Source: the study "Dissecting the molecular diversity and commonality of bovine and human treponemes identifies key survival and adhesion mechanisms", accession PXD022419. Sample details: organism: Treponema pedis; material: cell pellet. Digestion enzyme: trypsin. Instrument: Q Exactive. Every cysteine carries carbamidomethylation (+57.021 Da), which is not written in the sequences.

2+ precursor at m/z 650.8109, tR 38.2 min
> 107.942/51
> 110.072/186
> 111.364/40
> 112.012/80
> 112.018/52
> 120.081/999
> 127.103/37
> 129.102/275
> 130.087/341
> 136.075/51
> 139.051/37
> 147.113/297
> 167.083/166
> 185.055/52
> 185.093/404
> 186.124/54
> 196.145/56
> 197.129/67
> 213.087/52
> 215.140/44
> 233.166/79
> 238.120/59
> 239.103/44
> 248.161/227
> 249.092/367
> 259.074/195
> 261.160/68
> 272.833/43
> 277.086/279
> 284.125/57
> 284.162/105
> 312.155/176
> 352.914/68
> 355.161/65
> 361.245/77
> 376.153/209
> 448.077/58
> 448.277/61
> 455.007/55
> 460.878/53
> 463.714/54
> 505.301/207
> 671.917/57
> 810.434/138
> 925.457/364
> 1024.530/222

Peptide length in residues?
12 residues in total.

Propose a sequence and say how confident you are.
{"M[Oxidation]EVDGTFGSLTK": "almost certain"}

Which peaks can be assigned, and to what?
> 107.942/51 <unknown>
> 110.072/186 <unknown>
> 111.364/40 <unknown>
> 112.012/80 <unknown>
> 112.018/52 <unknown>
> 120.081/999 <immonium F>
> 127.103/37 <unknown>
> 129.102/275 <y1-H2O>
> 130.087/341 <y1-NH3>
> 136.075/51 <unknown>
> 139.051/37 <unknown>
> 147.113/297 <y1>
> 167.083/166 <unknown>
> 185.055/52 <unknown>
> 185.093/404 <unknown>
> 186.124/54 <unknown>
> 196.145/56 <unknown>
> 197.129/67 <int. LT-H2O>
> 213.087/52 <b2-CH4SO>
> 215.140/44 <int. LT>
> 233.166/79 <unknown>
> 238.120/59 <unknown>
> 239.103/44 <unknown>
> 248.161/227 <y2>
> 249.092/367 <a2>
> 259.074/195 <b2-H2O>
> 261.160/68 <unknown>
> 272.833/43 <unknown>
> 277.086/279 <b2>
> 284.125/57 <unknown>
> 284.162/105 <unknown>
> 312.155/176 <b3-CH4SO>
> 352.914/68 <unknown>
> 355.161/65 <unknown>
> 361.245/77 <y3>
> 376.153/209 <b3>
> 448.077/58 <unknown>
> 448.277/61 <y4>
> 455.007/55 <unknown>
> 460.878/53 <unknown>
> 463.714/54 <unknown>
> 505.301/207 <y5>
> 671.917/57 <unknown>
> 810.434/138 <y8>
> 925.457/364 <y9>
> 1024.530/222 <y10>